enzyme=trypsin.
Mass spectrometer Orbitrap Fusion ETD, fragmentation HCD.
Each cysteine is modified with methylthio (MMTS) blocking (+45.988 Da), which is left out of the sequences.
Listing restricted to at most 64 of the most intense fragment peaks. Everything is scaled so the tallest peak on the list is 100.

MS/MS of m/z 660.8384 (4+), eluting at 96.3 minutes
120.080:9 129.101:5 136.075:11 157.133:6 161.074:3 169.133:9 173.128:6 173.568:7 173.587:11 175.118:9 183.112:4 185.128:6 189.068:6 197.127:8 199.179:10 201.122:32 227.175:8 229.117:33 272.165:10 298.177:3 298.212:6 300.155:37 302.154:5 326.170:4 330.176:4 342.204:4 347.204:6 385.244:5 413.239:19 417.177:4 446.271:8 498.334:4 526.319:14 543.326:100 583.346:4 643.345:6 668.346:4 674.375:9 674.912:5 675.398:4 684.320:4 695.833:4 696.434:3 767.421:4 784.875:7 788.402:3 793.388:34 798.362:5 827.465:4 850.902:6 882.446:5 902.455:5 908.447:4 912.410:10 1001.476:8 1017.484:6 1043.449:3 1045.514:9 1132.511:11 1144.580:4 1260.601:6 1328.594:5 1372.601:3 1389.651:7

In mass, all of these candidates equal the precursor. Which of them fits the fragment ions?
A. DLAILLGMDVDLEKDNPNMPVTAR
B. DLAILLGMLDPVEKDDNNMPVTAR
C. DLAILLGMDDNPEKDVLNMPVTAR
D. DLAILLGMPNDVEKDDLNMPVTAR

Choice B, DLAILLGMLDPVEKDDNNMPVTAR.

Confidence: 99%
Marked peaks:
mz,ion
157.133,internal LA-CO
161.074,internal GM-CO
169.133,internal PV-CO
175.118,y1+
185.128,internal LA
189.068,internal GM
197.127,internal PV
199.179,internal IL-CO
201.122,a2+
227.175,internal IL
229.117,b2+
272.165,y5++
298.177,internal PVT
298.212,internal LAI
300.155,b3+
302.154,internal LGM
326.170,internal LDP
330.176,y3-NH3+
347.204,y3+
385.244,a4+
413.239,b4+
417.177,internal GMLD
446.271,y4+
526.319,b5+
543.326,y5+
674.375,y6+
684.320,internal PVEKDD
696.434,b7+
784.875,y14-NH3++
788.402,y7+
793.388,y14++
827.465,b8+
850.902,y15++
902.455,y8+
1001.476,y18++
1017.484,y9+
1132.511,y10+
1260.601,y11+
1372.601,y12-NH3+
1389.651,y12+